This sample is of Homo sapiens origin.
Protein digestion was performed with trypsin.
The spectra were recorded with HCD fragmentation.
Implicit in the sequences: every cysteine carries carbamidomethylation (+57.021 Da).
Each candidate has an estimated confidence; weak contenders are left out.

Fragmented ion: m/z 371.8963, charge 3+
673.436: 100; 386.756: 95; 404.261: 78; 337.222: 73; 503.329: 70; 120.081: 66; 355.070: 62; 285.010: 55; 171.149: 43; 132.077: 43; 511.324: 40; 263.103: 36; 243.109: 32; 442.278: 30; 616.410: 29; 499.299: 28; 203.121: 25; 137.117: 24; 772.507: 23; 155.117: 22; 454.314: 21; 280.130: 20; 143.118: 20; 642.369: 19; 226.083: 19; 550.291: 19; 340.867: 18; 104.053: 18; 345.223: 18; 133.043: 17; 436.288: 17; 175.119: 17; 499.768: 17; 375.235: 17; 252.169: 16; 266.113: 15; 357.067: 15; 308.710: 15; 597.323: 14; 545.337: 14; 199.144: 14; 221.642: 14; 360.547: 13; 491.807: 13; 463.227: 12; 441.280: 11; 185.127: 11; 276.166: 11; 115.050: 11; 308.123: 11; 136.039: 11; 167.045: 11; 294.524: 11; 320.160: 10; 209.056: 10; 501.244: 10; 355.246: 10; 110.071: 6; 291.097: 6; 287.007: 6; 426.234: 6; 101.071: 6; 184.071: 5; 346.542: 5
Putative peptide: NQVVGLVTRK, 99%
Modified residues: none; Formula: C48H88N16O14; Monoisotopic mass: 1112.6666 Da; Precursor mass error: +0.4 ppm; Intensity explained: 38%
Fragment matches: {"101.071": "Q immonium", "226.083": "b2-NH3", "243.109": "b2", "252.169": "y4²⁺", "308.710": "y5²⁺", "337.222": "y6²⁺", "386.756": "y7²⁺", "404.261": "y3", "436.288": "y8²⁺", "491.807": "y9-NH3²⁺", "503.329": "y4", "616.410": "y5", "673.436": "y6", "772.507": "y7"}